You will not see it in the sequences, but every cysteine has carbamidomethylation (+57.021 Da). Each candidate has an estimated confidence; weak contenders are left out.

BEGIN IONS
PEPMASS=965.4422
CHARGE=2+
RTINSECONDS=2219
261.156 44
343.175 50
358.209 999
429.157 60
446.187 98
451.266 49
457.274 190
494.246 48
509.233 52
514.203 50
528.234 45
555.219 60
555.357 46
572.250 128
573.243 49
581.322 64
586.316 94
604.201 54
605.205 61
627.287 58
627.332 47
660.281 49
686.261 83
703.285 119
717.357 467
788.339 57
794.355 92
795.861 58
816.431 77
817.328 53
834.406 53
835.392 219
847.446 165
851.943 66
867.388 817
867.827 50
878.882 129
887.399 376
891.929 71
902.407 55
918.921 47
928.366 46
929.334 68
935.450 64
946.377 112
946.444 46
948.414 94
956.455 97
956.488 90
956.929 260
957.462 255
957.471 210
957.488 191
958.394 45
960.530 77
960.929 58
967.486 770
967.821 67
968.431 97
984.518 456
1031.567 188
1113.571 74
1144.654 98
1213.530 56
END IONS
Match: GVWNDMNEPAVMEVPNK
Match probability: 99%
Calculated mass: 1928.8761 Da
Matched intensity: 55%
Cleavages seen: 12 of 16
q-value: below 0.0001
Neutral mass: 1928.870 Da
Order not fixed by the main ion series: G1-V2, N4-D5, P9-A10, N16-K17
Marked peaks: 261.156 (y2 +NK), 358.209 (y3 +P), 457.274 (y4 +V), 586.316 (y5 +E), 717.357 (y6 +M), 816.431 (y7 +V), 984.518 (y9 +PA), 1113.571 (y10 +E), 794.355 (y14 2+), 887.399 (y15 2+ +W), 343.175 (b3 +GVW), 572.250 (b5 +ND), 703.285 (b6 +M), 817.328 (b7 +N), 946.377 (b8 +E), 1213.530 (b11 +PAV), 967.486 (y9-NH3), 878.882 (y15-NH3 2+), 555.219 (b5-NH3), 686.261 (b6-NH3), 928.366 (b8-H2O), 929.334 (b8-NH3), 956.455 (precursor-H2O 2+), 956.929 (precursor-NH3 2+)

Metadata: The sample material stems from Flavobacterium sp. F52. Conditions of this sample: material: whole cells; medium: minimal A medium with glucose. Peptides were produced with trypsin as the protease. Instrument for these spectra: Orbitrap Fusion.